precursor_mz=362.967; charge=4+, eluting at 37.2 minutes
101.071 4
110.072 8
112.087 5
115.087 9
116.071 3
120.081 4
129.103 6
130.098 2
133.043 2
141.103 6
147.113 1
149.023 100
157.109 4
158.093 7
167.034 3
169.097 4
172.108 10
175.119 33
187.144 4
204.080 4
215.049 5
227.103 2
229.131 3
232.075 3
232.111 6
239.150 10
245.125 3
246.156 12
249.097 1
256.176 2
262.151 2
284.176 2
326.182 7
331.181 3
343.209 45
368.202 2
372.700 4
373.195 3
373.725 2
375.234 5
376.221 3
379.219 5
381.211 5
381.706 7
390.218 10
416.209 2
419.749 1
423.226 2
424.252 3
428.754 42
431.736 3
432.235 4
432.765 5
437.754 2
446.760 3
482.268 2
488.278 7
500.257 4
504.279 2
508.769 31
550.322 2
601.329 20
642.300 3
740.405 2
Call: KRHQQTITIPAR
Probability correct: 99%
Modifications: none
Calculated mass: 1447.8372 Da
Intensity explained: 34%
Bonds covered: 6 of 11
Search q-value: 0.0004
Taxon: Bos taurus
Measured neutral mass: 1447.839 Da
Assigned peaks:
y1 175.119
y2 246.156
y3 343.209
y3^2 172.108
b4 550.322
b6^2 390.218
b7^2 446.760
y1-H2O 157.109
y1-NH3 158.093
y2-NH3 229.131
y3-NH3 326.182
b5-NH3^2 331.181
b6-H2O^2 381.211
b6-NH3^2 381.706
b7-H2O^2 437.754
b8-H2O^2 488.278
imm(Q) 101.071
imm(H) 110.072
imm(R-NH3) 112.087

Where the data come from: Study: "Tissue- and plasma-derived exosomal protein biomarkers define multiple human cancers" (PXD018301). Organisms in this study: Homo sapiens and Mus musculus. Conditions of this sample: material: exosomes from cell culture supernatant; extract: sequential ultracentrifugation, tryptic digest. The protein sample was treated with trypsin for digestion. The fragmentation method was HCD.